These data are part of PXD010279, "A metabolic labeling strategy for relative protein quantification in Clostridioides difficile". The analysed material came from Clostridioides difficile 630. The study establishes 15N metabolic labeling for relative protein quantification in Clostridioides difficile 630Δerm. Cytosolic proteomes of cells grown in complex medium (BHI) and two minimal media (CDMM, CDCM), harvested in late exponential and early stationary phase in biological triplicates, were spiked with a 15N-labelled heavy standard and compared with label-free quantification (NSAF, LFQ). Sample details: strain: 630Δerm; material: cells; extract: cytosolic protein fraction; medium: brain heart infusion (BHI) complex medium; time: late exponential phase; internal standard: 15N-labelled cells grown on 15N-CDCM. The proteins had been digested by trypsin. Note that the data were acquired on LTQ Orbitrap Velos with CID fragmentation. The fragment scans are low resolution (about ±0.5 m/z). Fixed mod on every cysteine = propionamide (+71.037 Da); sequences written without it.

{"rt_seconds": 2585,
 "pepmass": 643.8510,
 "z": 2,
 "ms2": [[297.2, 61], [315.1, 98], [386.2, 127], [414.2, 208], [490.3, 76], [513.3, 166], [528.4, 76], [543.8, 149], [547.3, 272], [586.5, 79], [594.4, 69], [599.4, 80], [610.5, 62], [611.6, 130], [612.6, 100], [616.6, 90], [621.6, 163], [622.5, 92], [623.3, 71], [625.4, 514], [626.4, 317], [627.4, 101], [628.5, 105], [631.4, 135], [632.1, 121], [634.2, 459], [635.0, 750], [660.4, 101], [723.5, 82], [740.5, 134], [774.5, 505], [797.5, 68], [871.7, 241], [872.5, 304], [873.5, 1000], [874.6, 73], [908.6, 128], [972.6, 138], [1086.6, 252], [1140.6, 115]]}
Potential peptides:
1. VTNVVNIGDEVK | very strong, 99%
Modified residues: none | Formula: C55H95N15O20 | Explained intensity: 60% | Cleavages seen: 9 of 11 | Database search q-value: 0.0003 | Protein: 30S ribosomal protein S1 (rpsA, Q18AI4) | Position in protein: 359-370 | Protein's organism: Clostridioides difficile | Neutral mass: 1285.687 Da
Identified fragments: 297.2 (b3-H2O), 315.1 (b3), 386.2 (a4), 414.2 (b4), 490.3 (y4), 513.3 (b5), 543.8 (y10 2+), 547.3 (y5), 594.4 (y11 2+), 599.4 (a6), 610.5 (b6-NH3), 627.4 (b6), 635.0 (p-H2O 2+), 660.4 (y6), 723.5 (b7-NH3), 740.5 (b7), 774.5 (y7), 797.5 (b8), 873.5 (y8), 874.6 (y8 isotope), 972.6 (y9), 1086.6 (y10), 1140.6 (b11)